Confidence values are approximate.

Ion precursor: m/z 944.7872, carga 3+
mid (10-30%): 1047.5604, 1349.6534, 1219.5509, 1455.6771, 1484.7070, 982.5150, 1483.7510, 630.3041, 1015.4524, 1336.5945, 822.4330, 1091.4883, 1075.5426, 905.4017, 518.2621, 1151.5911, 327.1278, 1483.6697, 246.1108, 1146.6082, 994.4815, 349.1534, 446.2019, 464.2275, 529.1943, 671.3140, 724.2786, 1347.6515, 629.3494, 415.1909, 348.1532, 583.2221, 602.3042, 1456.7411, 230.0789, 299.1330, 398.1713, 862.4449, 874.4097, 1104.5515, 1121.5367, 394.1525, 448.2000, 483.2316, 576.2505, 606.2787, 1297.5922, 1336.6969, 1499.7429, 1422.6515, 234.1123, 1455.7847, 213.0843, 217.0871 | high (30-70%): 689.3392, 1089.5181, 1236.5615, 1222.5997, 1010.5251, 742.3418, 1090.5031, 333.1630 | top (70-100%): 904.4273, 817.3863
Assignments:
m/z 518.2621: y4
m/z 689.3392: y6 +GN
m/z 817.3863: y8 +GA
m/z 904.4273: y9 +S
m/z 1089.5181: y11 +GQ
m/z 1236.5615: y12 +F
m/z 1349.6534: y13 +I
m/z 246.1108: b3 +SGT
m/z 1010.5251: b9
m/z 1222.5997: b11 +PD
m/z 1483.6697: b13 +NF
m/z 742.3418: b13^2
m/z 1015.4524: y10-17
m/z 1219.5509: y12-17
m/z 576.2505: b6-18
m/z 982.5150: a9
m/z 213.0843: internal PD
m/z 230.0789: internal DN
m/z 327.1278: internal PDN
m/z 483.2316: internal RPDN
Peptide call: SGTYGQLFRPDNFIFGQSGAGNNWAK (fairly confident)
Modifications: none
Elemental formula: C128H182N36O38
Calculated monoisotopic mass: 2831.3416 Da
Observed mass: 2831.340 Da

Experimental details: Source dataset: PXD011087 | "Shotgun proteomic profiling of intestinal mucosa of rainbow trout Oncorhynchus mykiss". Derived from Oncorhynchus mykiss. Experimental condition: material: posterior intestinal mucosa; treatment: mock exposure (sterile tryptic soya broth); time: 3 days post exposure; extract: FASP tryptic digest. The digest was prepared with trypsin. Instrument of acquisition: TripleTOF 5600.